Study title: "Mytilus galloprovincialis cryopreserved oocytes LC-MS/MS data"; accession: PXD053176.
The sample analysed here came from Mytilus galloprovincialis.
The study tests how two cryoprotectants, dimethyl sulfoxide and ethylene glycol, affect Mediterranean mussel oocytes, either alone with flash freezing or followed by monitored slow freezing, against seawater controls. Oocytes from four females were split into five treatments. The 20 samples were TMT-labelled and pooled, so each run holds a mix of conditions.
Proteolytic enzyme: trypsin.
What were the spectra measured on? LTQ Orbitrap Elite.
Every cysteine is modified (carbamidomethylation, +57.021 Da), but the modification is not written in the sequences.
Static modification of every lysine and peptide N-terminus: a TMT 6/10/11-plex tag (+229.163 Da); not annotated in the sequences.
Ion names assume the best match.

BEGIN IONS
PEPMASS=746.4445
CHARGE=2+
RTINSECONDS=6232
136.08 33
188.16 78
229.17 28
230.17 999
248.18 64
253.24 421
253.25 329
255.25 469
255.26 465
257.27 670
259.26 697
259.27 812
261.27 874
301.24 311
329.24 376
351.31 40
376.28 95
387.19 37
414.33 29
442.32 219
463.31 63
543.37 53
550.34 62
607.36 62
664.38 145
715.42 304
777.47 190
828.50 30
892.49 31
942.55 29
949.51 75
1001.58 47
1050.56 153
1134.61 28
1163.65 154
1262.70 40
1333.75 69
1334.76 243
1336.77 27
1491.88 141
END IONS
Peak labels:
m/z 230.17: intact tag
m/z 329.24: b1
m/z 301.24: a1
m/z 715.42: b5
m/z 442.32: b2
m/z 777.47: y6
m/z 1163.65: y10
m/z 1050.56: y9
m/z 664.38: y5
m/z 1491.88: precursor
m/z 376.28: y1
m/z 949.51: y8
m/z 463.31: y2
m/z 607.36: y4
m/z 550.34: y3
m/z 543.37: b3
m/z 387.19: LTGD internal
m/z 892.49: y7
m/z 828.50: b6
m/z 942.55: b8
m/z 414.33: a2
Likeliest peptide: VLTGDLGGSSK (near certain, 99%)
Error: +2.3 ppm
Matched intensity: 40%
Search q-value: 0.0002
From protein: Isocitrate dehydrogenase [NAD] subunit, mitochondrial (MGAL_10B075138, A0A8B6CIE6)
Species: Mytilus galloprovincialis
Neutral mass: 1490.874 Da
Stretches of unproven order: none